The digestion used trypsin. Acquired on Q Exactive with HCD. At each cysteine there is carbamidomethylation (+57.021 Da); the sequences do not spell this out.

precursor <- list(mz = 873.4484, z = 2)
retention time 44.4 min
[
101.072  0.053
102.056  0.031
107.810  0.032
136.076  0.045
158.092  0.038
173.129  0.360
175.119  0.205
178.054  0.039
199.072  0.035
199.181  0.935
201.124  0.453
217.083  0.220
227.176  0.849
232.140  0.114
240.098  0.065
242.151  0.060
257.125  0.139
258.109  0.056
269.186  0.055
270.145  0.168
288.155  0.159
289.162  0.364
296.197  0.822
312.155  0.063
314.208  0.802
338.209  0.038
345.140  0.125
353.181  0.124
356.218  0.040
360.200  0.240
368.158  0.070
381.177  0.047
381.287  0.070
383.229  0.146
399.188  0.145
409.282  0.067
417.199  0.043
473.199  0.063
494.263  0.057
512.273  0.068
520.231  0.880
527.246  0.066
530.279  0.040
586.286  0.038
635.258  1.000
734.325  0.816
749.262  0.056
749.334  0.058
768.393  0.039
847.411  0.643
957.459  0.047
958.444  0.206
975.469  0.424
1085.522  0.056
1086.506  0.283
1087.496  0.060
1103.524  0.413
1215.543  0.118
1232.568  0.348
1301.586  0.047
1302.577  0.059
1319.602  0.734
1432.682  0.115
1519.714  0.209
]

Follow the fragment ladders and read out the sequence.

A neutral mass of 1744.882 Da follows from the precursor at m/z 873.4484 with charge 2+.

We read the y series from the C-terminus, starting from water plus a proton (19.018):
y1 175.119: +156.101 = R
y2 232.140: +57.021 = G
y3 289.162: +57.022 = G
y4 360.200: +71.038 = A
y5 520.231: +160.031 = C(+57.02)
y6 635.258: +115.027 = D
y7 734.325: +99.067 = V
y8 847.411: +113.086 = L/I
y9 975.469: +128.058 = Q
y10 1103.524: +128.055 = Q
y11 1232.568: +129.044 = E
y12 1319.602: +87.034 = S
y13 1432.682: +113.080 = L/I
y14 1519.714: +87.032 = S
How far from the last y ion to MH+? 226.18 = tentatively L/I + L/I

b ions read from the N-terminal end; the starting point is a proton (1.007):
b2 227.176: +226.169 = tentatively L/I + L/I
b3 314.208: +87.032 = S

What the steps support is [226.169]SLSEQQLVDCAGGR; they leave the rest open. I and L are not distinguished.

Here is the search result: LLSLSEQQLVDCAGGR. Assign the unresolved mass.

- LL: calculated 226.168, observed 226.169
The whole peptide comes to 1744.878 Da, against 1744.882 measured.

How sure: 99%
Ions assigned:
  101.072 Q immonium
  102.056 E immonium
  158.092 y1-NH3
  173.129 internal-LS-CO
  175.119 y1
  199.072 internal-SE-H2O
  199.181 a2
  201.124 internal-LS
  217.083 internal-SE
  227.176 b2
  232.140 y2
  240.098 internal-EQ-H2O
  242.151 internal-QL
  257.125 internal-QQ
  258.109 internal-EQ
  270.145 internal-SLS-H2O
  288.155 internal-SLS
  289.162 y3
  296.197 b3-H2O
  314.208 b3
  345.140 internal-SEQ
  360.200 y4
  409.282 b4-H2O
  417.199 internal-SLSE
  473.199 internal-SEQQ
  520.231 y5
  635.258 y6
  734.325 y7
  847.411 y8
  957.459 y9-H2O
  958.444 y9-NH3
  975.469 y9
  1085.522 y10-H2O
  1086.506 y10-NH3
  1103.524 y10
  1215.543 y11-NH3
  1232.568 y11
  1301.586 y12-H2O
  1302.577 y12-NH3
  1319.602 y12
  1432.682 y13
  1519.714 y14